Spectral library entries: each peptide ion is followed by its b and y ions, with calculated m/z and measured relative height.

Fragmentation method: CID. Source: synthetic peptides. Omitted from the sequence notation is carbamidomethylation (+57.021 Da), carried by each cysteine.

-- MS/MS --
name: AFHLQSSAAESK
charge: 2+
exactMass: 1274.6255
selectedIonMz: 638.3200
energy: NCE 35
#Peak m/z|relative abundance|annotation
234.145|11|y2
356.172|29|b3
363.187|2|y3
434.225|4|y4
469.256|15|b4
505.262|3|y5
529.267|100|y10²⁺
592.294|7|y6
597.314|13|b5
602.801|6|y11²⁺
679.326|23|y7
684.346|4|b6
771.378|2|b7
807.384|33|y8
842.416|4|b8
913.453|7|b9
920.468|41|y9
1042.495|22|b10
1057.527|5|y10
1129.527|4|b11

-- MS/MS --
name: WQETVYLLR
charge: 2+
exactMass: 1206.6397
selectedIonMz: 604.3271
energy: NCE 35
#Peak m/z|relative abundance|annotation
175.119|1|y1
288.203|6|y2
315.145|24|b2
401.287|10|y3
444.188|10|b3
511.287|4|y8²⁺
545.235|5|b4
564.350|36|y4
644.304|6|b5
663.419|12|y5
764.466|29|y6
807.367|2|b6
893.509|100|y7
920.451|2|b7
1021.568|5|y8
1033.535|3|b8

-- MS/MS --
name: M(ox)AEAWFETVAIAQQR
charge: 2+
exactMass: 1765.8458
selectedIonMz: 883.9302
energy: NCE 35
#Peak m/z|relative abundance|annotation
303.178|4|y2
348.122|4|b3
419.159|6|b4
431.236|23|y3
502.273|100|y4
605.239|12|b5
615.357|43|y5
686.394|84|y6
752.307|12|b6
785.463|19|y7
982.398|9|b8
1015.553|29|y9
1081.466|27|b9
1152.503|26|b10
1162.621|47|y10
1265.587|30|b11
1336.624|16|b12
1348.701|19|y11
1419.738|10|y12
1464.683|4|b13
1548.781|1|y13
1592.741|2|b14

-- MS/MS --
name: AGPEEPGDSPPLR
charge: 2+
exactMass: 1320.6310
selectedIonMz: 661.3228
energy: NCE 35
#Peak m/z|relative abundance|annotation
355.161|3|b4
385.256|1|y3
482.309|13|y4
484.204|21|b5
569.341|17|y5
581.257|1|b6
597.293|46|y11²⁺
625.804|5|y12²⁺
638.278|1|b7
684.367|2|y6
741.389|3|y7
753.305|8|b8
838.442|100|y8
840.337|9|b9
967.484|11|y9
1096.527|1|y10
1147.527|1|b12

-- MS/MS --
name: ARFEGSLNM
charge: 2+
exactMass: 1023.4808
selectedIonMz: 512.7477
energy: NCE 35
#Peak m/z|relative abundance|annotation
150.058|5|y1
228.146|6|b2
264.101|22|y2
375.214|3|b3
377.185|7|y3
381.201|4|b7²⁺
438.222|50|b8²⁺
464.217|3|y4
504.257|100|b4
521.239|2|y5
561.278|3|b5
648.310|10|b6
650.281|2|y6
761.394|43|b7
797.350|5|y7
875.437|39|b8

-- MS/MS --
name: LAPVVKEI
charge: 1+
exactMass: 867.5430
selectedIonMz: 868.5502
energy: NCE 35
#Peak m/z|relative abundance|annotation
381.250|9|b4
389.239|17|y3
480.318|34|b5
488.308|11|y4
608.413|12|b6
684.429|100|y6
737.456|79|b7
755.466|4|y7

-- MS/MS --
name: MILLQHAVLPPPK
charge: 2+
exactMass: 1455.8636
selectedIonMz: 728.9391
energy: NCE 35
#Peak m/z|relative abundance|annotation
244.166|11|y2
245.132|6|b2
341.218|18|y3
358.216|12|b3
429.763|3|y8²⁺
438.271|69|y4
471.300|4|b4
550.335|11|y10²⁺
551.355|18|y5
558.834|3|b10²⁺
599.359|5|b5
607.360|31|b11²⁺
650.424|8|y6
655.886|2|b12²⁺
663.419|4|y12²⁺
721.461|14|y7
736.417|4|b6
807.455|11|b7
858.520|32|y8
906.523|35|b8
986.578|23|y9
1019.607|100|b9
1099.662|9|y10
1116.660|8|b10
1212.746|10|y11
1213.713|17|b11

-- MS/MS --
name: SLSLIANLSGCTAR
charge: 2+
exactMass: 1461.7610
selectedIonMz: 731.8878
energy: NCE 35
#Peak m/z|relative abundance|annotation
246.156|4|y2
288.155|2|b3
347.204|12|y3
401.239|6|b4
507.234|27|y4
514.324|17|b5
531.772|1|y10²⁺
564.256|83|y5
585.361|14|b6
588.314|4|y11²⁺
631.830|15|y12²⁺
651.288|100|y6
688.372|2|y13²⁺
699.404|10|b7
764.372|23|y7
812.488|35|b8
878.415|53|y8
899.520|33|b9
949.452|74|y9
956.541|8|b10
1062.536|20|y10
1116.572|14|b11
1175.620|2|y11
1217.620|8|b12
1262.652|3|y12
1288.657|6|b13

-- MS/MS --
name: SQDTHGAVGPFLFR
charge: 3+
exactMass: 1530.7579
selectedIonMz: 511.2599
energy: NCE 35
#Peak m/z|relative abundance|annotation
175.119|2|y1
216.098|12|b2
291.674|3|y4²⁺
322.187|12|y2
331.125|2|b3
340.200|91|y5²⁺
349.149|5|b7²⁺
368.711|67|y6²⁺
398.683|15|b8²⁺
418.245|32|y7²⁺
427.194|21|b9²⁺
435.271|16|y3
475.720|5|b10²⁺
482.274|8|y9²⁺
549.254|7|b11²⁺
550.804|2|y10²⁺
569.231|2|b5
582.340|19|y4
601.327|8|y11²⁺
605.796|6|b12²⁺
658.841|100|y12²⁺
679.393|45|y5
697.290|14|b7
722.870|3|y13²⁺
736.414|33|y6
796.358|40|b8
835.482|7|y7
853.380|29|b9

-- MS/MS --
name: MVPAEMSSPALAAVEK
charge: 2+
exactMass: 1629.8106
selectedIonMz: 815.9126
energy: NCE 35
#Peak m/z|relative abundance|annotation
446.261|1|y4
517.298|1|y5
528.249|1|b5
659.289|3|b6
700.858|100|y14²⁺
746.321|2|b7
798.472|8|y8
833.353|2|b8
885.504|5|y9
972.536|6|y10
1103.577|4|y11
1232.619|2|y12
1400.709|2|y14